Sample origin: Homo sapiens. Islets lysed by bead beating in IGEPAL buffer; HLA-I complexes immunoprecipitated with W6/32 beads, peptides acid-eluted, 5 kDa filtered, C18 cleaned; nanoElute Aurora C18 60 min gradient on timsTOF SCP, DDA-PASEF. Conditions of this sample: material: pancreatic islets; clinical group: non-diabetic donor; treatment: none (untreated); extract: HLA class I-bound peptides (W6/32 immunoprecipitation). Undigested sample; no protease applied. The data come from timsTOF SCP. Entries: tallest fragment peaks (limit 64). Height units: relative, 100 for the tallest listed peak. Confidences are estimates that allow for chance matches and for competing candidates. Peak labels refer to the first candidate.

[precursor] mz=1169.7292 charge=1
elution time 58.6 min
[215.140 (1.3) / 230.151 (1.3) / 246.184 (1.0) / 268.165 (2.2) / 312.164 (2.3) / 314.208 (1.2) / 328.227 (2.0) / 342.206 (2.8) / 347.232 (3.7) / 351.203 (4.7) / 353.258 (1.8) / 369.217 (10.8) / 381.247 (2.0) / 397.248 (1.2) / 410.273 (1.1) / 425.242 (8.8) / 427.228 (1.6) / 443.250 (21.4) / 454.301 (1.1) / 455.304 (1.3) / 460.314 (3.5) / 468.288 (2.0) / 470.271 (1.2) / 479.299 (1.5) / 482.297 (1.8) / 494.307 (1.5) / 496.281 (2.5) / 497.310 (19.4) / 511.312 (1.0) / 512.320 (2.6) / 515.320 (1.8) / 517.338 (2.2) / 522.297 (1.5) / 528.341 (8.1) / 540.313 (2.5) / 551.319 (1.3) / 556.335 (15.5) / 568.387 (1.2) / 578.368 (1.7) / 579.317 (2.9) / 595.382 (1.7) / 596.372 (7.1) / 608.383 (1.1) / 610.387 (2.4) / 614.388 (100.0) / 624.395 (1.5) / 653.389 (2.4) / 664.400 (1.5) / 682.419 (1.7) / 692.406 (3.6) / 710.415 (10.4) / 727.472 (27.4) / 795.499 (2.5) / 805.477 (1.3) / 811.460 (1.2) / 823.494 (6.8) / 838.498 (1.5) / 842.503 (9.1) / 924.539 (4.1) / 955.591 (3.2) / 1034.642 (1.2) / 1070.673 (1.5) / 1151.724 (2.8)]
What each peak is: 215.140 (b2), 230.151 (TK internal), 246.184 (y2), 268.165 (LPG internal), 328.227 (b3), 342.206 (LID internal), 347.232 (y3), 369.217 (PGIT internal), 381.247 (LPGI internal), 443.250 (b4), 460.314 (y4), 497.310 (PGITK internal), 517.338 (y5), 528.341 (a5), 556.335 (b5), 596.372 (y6-H2O), 614.388 (y6), 653.389 (b6), 682.419 (a7), 692.406 (b7-H2O), 710.415 (b7), 727.472 (y7), 795.499 (a8), 805.477 (b8-H2O), 823.494 (b8), 842.503 (y8), 924.539 (b9), 955.591 (y9), 1034.642 (b10-H2O), 1151.724 (precursor-H2O)
What it could be:
- TLIDLPGITKV | 99%
Backbone bonds with an ion: 8 of 10 | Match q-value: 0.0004 | Neutral mass: 1168.722 Da